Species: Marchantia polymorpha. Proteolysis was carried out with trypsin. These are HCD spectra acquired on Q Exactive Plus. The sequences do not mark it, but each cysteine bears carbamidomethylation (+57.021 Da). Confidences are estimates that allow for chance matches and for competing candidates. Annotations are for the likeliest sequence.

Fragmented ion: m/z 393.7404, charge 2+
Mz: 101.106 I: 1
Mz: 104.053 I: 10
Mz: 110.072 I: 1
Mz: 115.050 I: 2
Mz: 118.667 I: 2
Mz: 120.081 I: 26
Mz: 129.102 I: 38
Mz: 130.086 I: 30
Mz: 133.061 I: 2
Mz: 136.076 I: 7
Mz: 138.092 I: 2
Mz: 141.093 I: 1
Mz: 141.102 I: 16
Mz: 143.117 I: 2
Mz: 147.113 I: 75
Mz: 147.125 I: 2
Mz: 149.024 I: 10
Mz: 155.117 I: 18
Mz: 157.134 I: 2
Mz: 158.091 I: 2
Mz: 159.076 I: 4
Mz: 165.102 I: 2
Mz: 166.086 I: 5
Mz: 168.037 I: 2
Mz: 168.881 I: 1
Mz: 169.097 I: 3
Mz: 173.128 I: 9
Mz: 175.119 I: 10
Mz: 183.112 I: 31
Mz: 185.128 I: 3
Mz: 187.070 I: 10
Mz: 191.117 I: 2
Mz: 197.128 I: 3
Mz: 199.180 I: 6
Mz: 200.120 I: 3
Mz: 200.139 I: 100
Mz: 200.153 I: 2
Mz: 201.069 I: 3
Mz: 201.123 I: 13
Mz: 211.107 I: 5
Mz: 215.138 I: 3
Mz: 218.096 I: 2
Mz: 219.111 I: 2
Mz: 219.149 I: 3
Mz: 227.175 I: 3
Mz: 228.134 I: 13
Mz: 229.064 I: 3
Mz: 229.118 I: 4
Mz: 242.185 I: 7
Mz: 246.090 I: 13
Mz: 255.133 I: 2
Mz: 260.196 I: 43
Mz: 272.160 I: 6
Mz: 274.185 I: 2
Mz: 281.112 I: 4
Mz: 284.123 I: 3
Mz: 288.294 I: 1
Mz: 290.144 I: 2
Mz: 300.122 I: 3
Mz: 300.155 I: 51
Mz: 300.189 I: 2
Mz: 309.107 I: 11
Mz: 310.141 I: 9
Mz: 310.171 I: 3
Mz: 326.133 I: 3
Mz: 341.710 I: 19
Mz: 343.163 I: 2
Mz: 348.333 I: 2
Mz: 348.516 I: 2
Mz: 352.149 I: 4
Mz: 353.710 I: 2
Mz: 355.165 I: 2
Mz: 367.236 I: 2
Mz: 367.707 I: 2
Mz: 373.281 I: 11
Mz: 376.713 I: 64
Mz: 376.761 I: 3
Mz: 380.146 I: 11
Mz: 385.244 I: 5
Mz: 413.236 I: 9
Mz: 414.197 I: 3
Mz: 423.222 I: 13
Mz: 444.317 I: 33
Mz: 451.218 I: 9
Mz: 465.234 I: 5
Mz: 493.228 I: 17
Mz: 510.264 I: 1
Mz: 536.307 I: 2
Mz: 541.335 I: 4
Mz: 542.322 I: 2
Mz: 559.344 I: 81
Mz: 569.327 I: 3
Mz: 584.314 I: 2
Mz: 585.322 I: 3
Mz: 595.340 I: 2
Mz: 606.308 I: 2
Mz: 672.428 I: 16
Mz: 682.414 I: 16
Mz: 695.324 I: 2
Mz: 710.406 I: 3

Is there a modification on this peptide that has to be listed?
No, none to report.

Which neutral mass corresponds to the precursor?
Neutral mass = 2 × (m/z − 1.00728) = 785.466 Da.

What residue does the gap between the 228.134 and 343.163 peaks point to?
A difference of 115.029 is observed; it matches aspartate (D), residue mass 115.027.

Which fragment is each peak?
{"y1 +K": 147.11, "y2 +I": 260.20, "y3 +L": 373.28, "y4 +A": 444.32, "y5 +D": 559.34, "y6 +L": 672.43, "b2 +NL": 228.13, "b3 +D": 343.16, "b4 +A": 414.20, "y1-H2O": 129.10, "y1-NH3": 130.09, "y2-H2O": 242.19, "y5-H2O": 541.34, "y5-NH3": 542.32, "b2-NH3": 211.11, "b3-NH3": 326.13, "a2": 200.14, "internal AL-CO": 157.13, "internal DA-CO": 159.08, "internal AL": 185.13, "internal DA": 187.07, "internal LI-CO": 199.18, "internal LD-CO": 201.12, "internal LI": 227.18, "internal LD": 229.12, "internal LDA": 300.16, "internal LDAL": 413.24, "immonium K": 101.11}

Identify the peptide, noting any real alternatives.
NLDALIK
How sure: 0.99

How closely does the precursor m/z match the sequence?
That is an error of +2.0 ppm, since the calculated m/z is 393.7396.